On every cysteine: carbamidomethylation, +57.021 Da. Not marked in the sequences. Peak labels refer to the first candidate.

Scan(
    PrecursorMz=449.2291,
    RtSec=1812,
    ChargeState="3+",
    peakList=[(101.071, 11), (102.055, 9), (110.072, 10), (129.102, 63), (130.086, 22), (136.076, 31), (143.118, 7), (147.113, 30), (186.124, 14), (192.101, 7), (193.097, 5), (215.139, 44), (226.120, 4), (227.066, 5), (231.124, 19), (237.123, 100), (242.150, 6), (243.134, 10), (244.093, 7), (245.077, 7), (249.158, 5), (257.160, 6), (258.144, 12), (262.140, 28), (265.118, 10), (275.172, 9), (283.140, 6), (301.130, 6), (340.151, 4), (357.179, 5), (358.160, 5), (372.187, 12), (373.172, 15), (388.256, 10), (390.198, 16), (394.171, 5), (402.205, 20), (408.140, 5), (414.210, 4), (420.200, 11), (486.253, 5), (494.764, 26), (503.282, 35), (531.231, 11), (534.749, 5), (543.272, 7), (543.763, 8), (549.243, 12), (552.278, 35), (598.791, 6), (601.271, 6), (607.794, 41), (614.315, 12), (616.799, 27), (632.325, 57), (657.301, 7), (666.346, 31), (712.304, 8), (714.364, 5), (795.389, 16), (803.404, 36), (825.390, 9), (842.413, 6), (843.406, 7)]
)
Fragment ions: 147.11: y1 +K, 262.14: y2 +D, 390.20: y3 +Q, 503.28: y4 +I, 666.35: y5 +Y, 803.40: y6 +H, 402.21: y6^2, 494.76: y8^2 +GK, 552.28: y9^2 +D, 616.80: y10^2 +E, 243.13: b2 +LE, 358.16: b3 +D, 543.27: b5 +GK, 843.41: b7 +HY, 129.10: y1-H2O, 130.09: y1-NH3, 372.19: y3-H2O, 373.17: y3-NH3, 486.25: y4-NH3, 543.76: y9-NH3^2, 607.79: y10-H2O^2, 340.15: b3-H2O, 825.39: b7-H2O, 215.14: a2, 186.12: internal GK, 227.07: internal ED-H2O, 242.15: internal IQ, 244.09: internal QD, 245.08: internal ED, 301.13: internal HY, 357.18: internal IQD, 101.07: imm Q, 102.06: imm E, 110.07: imm H, 136.08: imm Y
Top hit: LEDGKHYIQDK - very strong
Modified residues: none
Chemical formula: C59H92N16O20
Error: -1.4 ppm
Intensity explained: 63%
Cleavages seen: 9 of 10
Precursor neutral mass: 1344.665 Da
Order not fixed by the main ion series: G4-K5

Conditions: Derived from Segatella baroniae B14. Experimental condition: strain: B14; material: cells; medium: M2-B. Protein cleavage by trypsin. Fragmentation was carried out by HCD, with Q Exactive HF as the instrument.